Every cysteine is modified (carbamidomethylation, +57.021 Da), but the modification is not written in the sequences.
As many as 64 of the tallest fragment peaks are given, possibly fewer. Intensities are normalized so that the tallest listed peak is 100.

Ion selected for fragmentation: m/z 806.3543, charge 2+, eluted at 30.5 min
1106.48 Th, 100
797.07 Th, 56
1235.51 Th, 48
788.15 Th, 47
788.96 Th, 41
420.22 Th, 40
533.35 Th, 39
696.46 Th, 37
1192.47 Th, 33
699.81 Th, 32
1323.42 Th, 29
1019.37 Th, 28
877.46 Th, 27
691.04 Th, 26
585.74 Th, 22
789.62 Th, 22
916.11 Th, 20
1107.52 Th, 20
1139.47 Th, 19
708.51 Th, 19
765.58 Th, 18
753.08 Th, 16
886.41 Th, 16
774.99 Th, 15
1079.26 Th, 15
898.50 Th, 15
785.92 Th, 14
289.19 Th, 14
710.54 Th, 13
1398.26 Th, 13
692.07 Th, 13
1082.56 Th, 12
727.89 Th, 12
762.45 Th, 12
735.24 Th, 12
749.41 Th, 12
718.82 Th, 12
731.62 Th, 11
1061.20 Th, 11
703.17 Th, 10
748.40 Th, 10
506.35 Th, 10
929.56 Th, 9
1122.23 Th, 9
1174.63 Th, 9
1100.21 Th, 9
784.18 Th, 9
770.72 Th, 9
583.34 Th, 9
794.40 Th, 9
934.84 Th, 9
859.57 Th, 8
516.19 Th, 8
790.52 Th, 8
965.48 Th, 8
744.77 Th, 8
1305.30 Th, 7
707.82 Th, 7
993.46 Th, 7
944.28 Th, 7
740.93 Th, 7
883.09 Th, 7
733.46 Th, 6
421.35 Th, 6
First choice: GGVYESCYYLMNR [firm, 99%]
Modified residues: only the fixed ones | Elemental formula: C70H102N18O22S2 | Calculated mass: 1610.6857 Da | Matched intensity: 49% | Bond coverage: 10 of 12 | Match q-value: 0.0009 | Species: Trypanosoma brucei | Measured neutral mass: 1610.694 Da
Matched peaks:
y2+: 289.19
y3+: 420.22
y4+: 533.35
y5+: 696.46
y6+: 859.57
y7+: 1019.37
y8+: 1106.48
y9+: 1235.51
y10++: 699.81
y11++: 749.41
b5+: 506.35
b7+: 753.08
b9+: 1079.26
b10+: 1192.47
b11+: 1323.42
y4-NH3+: 516.19
b7-H2O+: 735.24
b11-H2O+: 1305.30
precursor-H2O++: 797.07
y3+ isotope: 421.35
y8+ isotope: 1107.52

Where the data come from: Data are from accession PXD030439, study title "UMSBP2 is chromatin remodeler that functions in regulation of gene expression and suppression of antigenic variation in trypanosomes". Source species: Trypanosoma brucei. Recorded for this sample: material: cell lysate; treatment: affinity pull-down with TbUMSBP2 bait; extract: high-salt eluate, SDS-PAGE gel band, tryptic digest. The digest was prepared with trypsin. Recorded with CID fragmentation (instrument: LTQ Orbitrap). Low-resolution MS/MS; allow 0.5 m/z on fragment masses.